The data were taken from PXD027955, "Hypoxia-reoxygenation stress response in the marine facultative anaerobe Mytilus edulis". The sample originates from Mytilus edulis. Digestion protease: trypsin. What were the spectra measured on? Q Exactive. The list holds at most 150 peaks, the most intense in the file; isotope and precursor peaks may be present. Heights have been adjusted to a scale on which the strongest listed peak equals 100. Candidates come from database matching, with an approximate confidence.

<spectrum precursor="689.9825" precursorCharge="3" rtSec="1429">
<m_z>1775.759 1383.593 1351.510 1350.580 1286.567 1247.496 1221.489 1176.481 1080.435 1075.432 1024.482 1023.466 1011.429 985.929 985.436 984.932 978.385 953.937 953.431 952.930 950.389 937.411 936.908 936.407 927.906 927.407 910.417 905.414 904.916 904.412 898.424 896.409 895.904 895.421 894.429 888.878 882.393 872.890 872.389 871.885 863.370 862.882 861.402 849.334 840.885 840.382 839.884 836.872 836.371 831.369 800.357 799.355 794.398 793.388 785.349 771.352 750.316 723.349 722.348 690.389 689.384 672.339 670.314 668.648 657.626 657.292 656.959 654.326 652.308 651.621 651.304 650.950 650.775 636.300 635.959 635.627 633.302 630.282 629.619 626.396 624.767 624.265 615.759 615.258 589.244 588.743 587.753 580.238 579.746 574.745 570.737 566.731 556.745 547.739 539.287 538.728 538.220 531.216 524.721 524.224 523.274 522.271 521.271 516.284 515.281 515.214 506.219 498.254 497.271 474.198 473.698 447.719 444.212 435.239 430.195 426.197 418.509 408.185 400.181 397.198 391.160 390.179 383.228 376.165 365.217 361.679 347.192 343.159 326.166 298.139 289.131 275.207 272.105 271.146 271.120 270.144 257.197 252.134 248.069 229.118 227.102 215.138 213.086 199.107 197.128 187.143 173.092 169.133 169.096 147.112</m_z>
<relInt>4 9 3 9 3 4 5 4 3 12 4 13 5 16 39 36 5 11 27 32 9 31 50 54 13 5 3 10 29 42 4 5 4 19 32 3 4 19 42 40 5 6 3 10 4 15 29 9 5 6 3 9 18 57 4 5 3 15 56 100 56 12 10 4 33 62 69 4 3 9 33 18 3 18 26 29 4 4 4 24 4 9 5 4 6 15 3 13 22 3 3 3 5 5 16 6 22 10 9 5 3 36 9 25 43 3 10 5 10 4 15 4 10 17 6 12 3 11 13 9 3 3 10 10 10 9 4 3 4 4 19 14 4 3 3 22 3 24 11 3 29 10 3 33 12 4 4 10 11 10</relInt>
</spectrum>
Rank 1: VPEATRDEM[Oxidation]ETAAESC[Carbamidomethyl]KK [99%]
Modifications: oxidation on M9 and carbamidomethylation on C16
Formula: C82H138N24O34S2
Theoretical neutral mass: 2066.9249 Da
Precursor error: +0.4 ppm
Cleavages seen: 15 of 17
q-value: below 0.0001
Observed mass: 2066.926 Da
Order not fixed by the main ion series: R6-E8
Assignments:
656.959: y17+++
657.292: y17+++ isotope
793.388: y7
722.348: y6
936.407: y16++
936.908: y16++ isotope
872.389: y15++ isotope
904.412: y16-CH4SO++
871.885: y15++
985.436: y17++ isotope
984.932: y17++
522.271: y4
657.626: y17+++ 2nd isotope
651.304: y5
952.930: y17-CH4SO++
894.429: y8
937.411: y16++ 2nd isotope
904.916: y16-CH4SO++ isotope
839.884: y15-CH4SO++
953.431: y17-CH4SO++ isotope
872.890: y15++ 2nd isotope
794.398: y7 isotope
435.239: y3
985.929: y17++ 2nd isotope
840.382: y15-CH4SO++ isotope
723.349: y6 isotope
275.207: y2
1023.466: y9
927.906: y16-NH3++
197.128: b2
953.937: y17-CH4SO++ 2nd isotope
169.133: a2
670.314: internal PEATRD
147.112: y1
376.165: internal SC[Carbamidomethyl]K
905.414: y16-CH4SO++ 2nd isotope
397.198: y7++
361.679: y6++
836.872: y14++ isotope
1350.580: y12-CH4SO
862.882: y15-H2O++
927.407: y16-H2O++
498.254: b5
836.371: y14++
863.370: y15-NH3++
633.302: y5-H2O
298.139: internal PEA
447.719: y8++
326.166: b3
840.885: y15-CH4SO++ 2nd isotope
668.648: p-CH4SO+++
898.424: b8
652.308: y5 isotope
523.274: y4 isotope
257.197: y2-H2O
587.753: b10++